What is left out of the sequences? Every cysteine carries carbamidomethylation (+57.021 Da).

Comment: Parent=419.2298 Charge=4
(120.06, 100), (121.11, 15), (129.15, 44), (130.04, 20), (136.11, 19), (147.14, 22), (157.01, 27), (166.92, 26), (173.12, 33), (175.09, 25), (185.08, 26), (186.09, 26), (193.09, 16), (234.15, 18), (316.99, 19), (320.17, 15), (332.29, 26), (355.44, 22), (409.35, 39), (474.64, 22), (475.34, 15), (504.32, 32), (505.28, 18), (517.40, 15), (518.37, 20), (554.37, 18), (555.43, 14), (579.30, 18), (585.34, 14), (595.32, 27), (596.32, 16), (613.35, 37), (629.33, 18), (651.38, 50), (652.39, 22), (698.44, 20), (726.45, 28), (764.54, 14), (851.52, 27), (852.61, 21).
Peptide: NSRPASLPSIFGDGKK - firm, 99%
Monoisotopic mass: 1672.8897 Da; Error: +0.3 ppm; Share of listed intensity explained: 49%; Bonds covered: 7 of 15; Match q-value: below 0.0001; From protein: Zinc finger protein (TGME49_201220, A0A125YV87); Precursor neutral mass: 1672.890 Da
Interpreted peaks: 120.06: imm F | 129.15: y1-H2O | 147.14: y1 | 185.08: b2-NH3 | 332.29: y3 | 504.32: y5 | 585.34: a6 | 595.32: b6-H2O | 613.35: b6 | 651.38: y6 | 652.39: y6 M+1 | 698.44: a7 | 726.45: b7 | 764.54: y7 or b15(2+) | 851.52: y8

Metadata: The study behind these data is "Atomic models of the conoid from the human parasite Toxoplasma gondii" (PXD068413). The analysed material came from Toxoplasma gondii. Proteolysis: trypsin. The measurements were made on Orbitrap Eclipse. Expect fragment mass errors of up to 0.5 m/z.